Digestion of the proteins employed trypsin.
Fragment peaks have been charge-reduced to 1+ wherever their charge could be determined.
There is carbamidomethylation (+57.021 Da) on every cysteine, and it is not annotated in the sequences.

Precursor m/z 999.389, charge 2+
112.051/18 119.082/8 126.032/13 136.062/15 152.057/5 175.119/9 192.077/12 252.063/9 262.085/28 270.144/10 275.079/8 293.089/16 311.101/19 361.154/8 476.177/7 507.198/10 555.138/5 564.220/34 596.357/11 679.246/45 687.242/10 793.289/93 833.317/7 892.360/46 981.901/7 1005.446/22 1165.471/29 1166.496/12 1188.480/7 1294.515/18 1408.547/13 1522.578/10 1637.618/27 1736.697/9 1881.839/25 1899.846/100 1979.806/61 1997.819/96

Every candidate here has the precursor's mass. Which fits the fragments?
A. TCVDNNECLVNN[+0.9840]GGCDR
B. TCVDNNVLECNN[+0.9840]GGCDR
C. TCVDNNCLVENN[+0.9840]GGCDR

The answer is TCVDNNECLVNN[+0.9840]GGCDR, option A.

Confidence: 0.98
Fragment ions:
175.119 y1
507.198 y4
564.220 y5
679.246 y6
793.289 y7
892.360 y8
1005.446 y9
1165.471 y10
1294.515 y11
1408.547 y12
1637.618 y14
1736.697 y15
262.085 b2
361.154 b3
476.177 b4
687.242 b6-17
275.079 int. GGC